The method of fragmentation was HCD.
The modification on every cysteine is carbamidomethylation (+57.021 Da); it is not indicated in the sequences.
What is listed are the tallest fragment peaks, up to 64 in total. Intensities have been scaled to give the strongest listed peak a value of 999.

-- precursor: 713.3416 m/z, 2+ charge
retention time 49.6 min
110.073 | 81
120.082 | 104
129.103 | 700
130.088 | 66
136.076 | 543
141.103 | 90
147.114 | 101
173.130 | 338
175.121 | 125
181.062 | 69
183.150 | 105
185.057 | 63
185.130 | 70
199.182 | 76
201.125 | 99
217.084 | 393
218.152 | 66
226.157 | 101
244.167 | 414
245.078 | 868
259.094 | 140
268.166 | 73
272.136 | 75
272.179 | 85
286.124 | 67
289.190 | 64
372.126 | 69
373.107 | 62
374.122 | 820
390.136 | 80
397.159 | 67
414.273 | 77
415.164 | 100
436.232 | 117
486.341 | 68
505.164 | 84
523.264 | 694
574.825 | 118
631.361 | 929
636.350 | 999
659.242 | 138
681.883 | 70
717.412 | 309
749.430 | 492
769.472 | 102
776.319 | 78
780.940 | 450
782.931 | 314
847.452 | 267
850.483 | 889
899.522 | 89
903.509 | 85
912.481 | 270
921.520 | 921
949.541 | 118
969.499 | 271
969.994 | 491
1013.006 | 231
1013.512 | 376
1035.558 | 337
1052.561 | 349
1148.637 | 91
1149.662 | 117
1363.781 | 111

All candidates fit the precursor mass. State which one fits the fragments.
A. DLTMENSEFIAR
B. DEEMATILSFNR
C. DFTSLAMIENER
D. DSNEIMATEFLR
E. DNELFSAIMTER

Select B (DEEMATILSFNR). b and y ions matched to peaks: 1 for A, 11 for B, 1 for C, 1 for D and 1 for E.

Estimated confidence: 99%
Interpreted peaks:
120.082  imm F
173.130  int(LS-CO)
175.121  y1
201.125  int(LS)
217.084  a2
245.078  b2
259.094  int(EE)
272.136  y2-NH3
372.126  int(EEM-H2O)
374.122  b3
390.136  int(EEM)
436.232  y3
505.164  b4
523.264  y4
636.350  y5
659.242  b6-H2O
749.430  y6
850.483  y7
903.509  y8-H2O
921.520  y8
1052.561  y9